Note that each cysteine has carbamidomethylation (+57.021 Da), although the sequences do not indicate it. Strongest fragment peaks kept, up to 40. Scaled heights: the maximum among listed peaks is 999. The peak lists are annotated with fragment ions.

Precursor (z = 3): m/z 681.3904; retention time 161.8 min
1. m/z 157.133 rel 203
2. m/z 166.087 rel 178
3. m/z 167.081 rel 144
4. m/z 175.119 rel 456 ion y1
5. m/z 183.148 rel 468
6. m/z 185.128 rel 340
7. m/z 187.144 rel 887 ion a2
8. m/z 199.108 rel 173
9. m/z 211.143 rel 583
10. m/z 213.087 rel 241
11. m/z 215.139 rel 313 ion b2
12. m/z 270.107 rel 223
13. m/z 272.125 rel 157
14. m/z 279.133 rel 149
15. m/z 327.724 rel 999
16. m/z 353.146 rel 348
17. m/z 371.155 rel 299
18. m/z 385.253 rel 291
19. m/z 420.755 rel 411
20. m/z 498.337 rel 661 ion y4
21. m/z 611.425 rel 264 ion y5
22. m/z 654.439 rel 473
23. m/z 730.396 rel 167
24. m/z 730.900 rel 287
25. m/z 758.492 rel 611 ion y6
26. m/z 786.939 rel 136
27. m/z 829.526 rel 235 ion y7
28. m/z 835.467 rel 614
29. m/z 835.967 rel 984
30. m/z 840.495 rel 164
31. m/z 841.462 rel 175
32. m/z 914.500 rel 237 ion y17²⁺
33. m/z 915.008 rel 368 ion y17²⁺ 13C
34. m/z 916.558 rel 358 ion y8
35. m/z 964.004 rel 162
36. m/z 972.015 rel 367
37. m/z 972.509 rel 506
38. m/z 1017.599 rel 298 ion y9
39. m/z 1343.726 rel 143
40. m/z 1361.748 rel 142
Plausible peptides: {"TLTDEAPLLATSAFLPIIR": "fairly high"}
PTMs: none
Calculated mass: 2041.1459 Da
Precursor error: +1.7 ppm
Protein match: Isocitrate dehydrogenase [NADP] (icdA, Q1LGX5)
Taxon: Cupriavidus metallidurans
Precursor neutral mass: 2041.149 Da
Peptide ends: one end was not made by the enzyme

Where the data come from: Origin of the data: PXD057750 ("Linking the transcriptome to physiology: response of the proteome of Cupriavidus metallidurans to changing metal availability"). Taxonomy: Cupriavidus metallidurans CH34. Cleavage enzyme: trypsin. Spectra were acquired by HCD fragmentation; the instrument was Orbitrap Exploris 480.